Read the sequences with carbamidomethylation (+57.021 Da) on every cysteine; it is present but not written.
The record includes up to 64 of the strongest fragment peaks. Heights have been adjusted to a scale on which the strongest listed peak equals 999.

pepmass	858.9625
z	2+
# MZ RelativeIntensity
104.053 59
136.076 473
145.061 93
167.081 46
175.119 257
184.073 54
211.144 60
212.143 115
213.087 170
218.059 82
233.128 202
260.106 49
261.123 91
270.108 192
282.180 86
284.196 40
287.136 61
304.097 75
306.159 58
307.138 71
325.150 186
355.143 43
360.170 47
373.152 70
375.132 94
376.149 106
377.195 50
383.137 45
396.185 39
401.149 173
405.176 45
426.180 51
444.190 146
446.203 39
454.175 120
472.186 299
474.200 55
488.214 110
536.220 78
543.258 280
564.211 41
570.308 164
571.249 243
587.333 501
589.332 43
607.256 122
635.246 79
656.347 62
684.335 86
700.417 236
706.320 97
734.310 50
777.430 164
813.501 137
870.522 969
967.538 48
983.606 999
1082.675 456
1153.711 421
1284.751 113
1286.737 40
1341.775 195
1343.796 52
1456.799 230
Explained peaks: 175.119 is y1+ | 306.159 is y2+ | 377.195 is y3+ | 587.333 is y5+ | 700.417 is y6+ | 813.501 is y7+ | 870.522 is y8+ | 983.606 is y9+ | 1082.675 is y10+ | 1153.711 is y11+ | 1284.751 is y12+ | 1341.775 is y13+ | 1456.799 is y14+ | 777.430 is y15++ | 261.123 is b2+ | 376.149 is b3+ | 564.211 is b5+ | 635.246 is b6+ | 734.310 is b7+ | 360.170 is y3-NH3+ | 570.308 is y5-NH3+ | 233.128 is a2+ | 536.220 is a5+ | 607.256 is a6+ | 706.320 is a7+ | 211.144 is int(LP) | 213.087 is int(PN[Deamidated]) | 260.106 is int(GMA) | 270.108 is int(PN[Deamidated]G) | 282.180 is int(PLA) | 284.196 is int(AVL) | 304.097 is int(N[Deamidated]GM) | 375.132 is int(N[Deamidated]GMA) | 401.149 is int(PN[Deamidated]GM) | 472.186 is int(PN[Deamidated]GMA) | 104.053 is imm(M) | 136.076 is imm(Y)
First choice: YPN[Deamidated]GMAVLGLLPLAMR
Probability: 99%
Precursor error: +0.1 ppm; Bonds covered: 14 of 15; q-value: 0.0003; Precursor neutral mass: 1715.910 Da; Stretches of unproven order: P12-L13

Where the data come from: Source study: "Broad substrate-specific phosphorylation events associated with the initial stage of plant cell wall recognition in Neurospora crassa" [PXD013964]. Sample origin: Neurospora crassa. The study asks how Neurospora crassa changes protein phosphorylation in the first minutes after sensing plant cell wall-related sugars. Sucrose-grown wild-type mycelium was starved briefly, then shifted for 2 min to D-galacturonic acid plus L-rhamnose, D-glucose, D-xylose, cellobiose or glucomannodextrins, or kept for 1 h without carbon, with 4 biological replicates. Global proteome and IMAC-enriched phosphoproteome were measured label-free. Sample details: strain: FGSC 2489; genotype: wild type; medium: Vogel's salts, pre-grown on 2% sucrose; treatment: glucomannodextrins; dose: 2 mM; time: 2 minute. Proteins were cut into peptides with trypsin. Spectra were acquired on Q Exactive.